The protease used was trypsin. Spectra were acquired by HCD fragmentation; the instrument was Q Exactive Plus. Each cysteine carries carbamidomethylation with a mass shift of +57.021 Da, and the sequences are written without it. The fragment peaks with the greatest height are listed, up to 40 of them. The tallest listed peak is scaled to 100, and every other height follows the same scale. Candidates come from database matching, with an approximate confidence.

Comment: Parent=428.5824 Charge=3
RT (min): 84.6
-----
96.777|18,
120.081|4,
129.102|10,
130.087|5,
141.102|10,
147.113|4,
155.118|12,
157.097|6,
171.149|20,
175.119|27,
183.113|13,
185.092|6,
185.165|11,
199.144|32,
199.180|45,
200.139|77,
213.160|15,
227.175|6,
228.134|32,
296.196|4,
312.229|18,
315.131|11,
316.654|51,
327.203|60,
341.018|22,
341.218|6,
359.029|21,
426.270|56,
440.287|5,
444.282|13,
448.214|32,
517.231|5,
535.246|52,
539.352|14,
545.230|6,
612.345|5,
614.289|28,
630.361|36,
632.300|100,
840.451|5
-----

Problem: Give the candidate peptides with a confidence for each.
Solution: NIVVILPSSGER
Match probability: 99%

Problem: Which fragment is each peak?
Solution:
| m/z | ion |
|---|---|
| 175.119 | y1 |
| 448.214 | y4 |
| 535.246 | y5 |
| 632.300 | y6 |
| 316.654 | y6(2+) |
| 228.134 | b2 |
| 327.203 | b3 |
| 426.270 | b4 |
| 539.352 | b5 |
| 517.231 | y5-18 |
| 614.289 | y6-18 |
| 840.451 | y8-18 |
| 200.139 | a2 |
| 157.097 | int. PS-28 |
| 171.149 | int. VV-28 |
| 185.092 | int. PS |
| 185.165 | int. IV-28 |
| 199.144 | int. VV |
| 199.180 | int. IL-28 |
| 213.160 | int. IV |
| 227.175 | int. IL |
| 312.229 | int. IVV |

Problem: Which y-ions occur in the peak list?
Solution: y1, y4, y5 and y6.